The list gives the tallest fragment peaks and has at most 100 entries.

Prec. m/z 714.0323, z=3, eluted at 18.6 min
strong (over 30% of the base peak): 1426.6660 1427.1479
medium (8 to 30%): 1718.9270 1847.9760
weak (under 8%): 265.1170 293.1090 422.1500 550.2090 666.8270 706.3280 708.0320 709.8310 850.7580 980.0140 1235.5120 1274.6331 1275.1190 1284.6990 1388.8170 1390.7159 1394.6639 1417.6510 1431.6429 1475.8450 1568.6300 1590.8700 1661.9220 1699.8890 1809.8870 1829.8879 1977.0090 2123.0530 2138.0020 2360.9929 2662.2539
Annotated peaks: [(1847.9760, "y17"), (1718.9270, "y16"), (1977.0090, "y18"), (1590.8700, "y14"), (1475.8450, "y13"), (293.1090, "b2"), (1661.9220, "y15"), (1388.8170, "y12"), (265.1170, "a2"), (422.1500, "b3"), (550.2090, "b5"), (980.0140, "y18-H2O(2+)"), (708.0320, "prec-H2O(3+)")]
Peptide matches:
1) YEEGADSLSQRVSFLKPLT (fairly high)
Elemental formula: C95H150N24O32
Error: -4.5 ppm
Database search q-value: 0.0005
Observed mass: 2139.075 Da

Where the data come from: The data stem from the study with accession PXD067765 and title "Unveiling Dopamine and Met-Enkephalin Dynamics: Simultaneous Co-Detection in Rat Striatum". The sample comes from Rattus norvegicus. Sample conditions: material: striatal slice releasate; extract: C18 microbead capture. The peptides went into the measurement without being digested by a protease. Instrument = timsTOF Pro 2.